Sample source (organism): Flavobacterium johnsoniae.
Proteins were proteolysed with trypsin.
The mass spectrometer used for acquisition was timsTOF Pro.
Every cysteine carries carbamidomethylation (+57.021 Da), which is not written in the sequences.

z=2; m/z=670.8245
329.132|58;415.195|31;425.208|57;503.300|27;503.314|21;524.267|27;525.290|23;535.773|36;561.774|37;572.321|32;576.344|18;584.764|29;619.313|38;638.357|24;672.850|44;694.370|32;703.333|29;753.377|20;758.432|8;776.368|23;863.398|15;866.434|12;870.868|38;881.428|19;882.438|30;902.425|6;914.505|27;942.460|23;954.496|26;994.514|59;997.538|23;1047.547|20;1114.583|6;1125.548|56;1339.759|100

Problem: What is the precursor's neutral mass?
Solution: That works out to 1339.634 Da: (m/z − 1.00728) × 2.

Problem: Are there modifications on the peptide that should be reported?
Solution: No modifications to list.

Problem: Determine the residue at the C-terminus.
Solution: Lysine, i.e. K.

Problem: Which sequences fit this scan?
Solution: NTMIEDIVYDK
Confidence in the match: secure

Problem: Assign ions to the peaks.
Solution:
329.132,b3-H2O
425.208,y3
524.267,y4
863.398,y7-H2O
881.428,y7
994.514,y8
1125.548,y9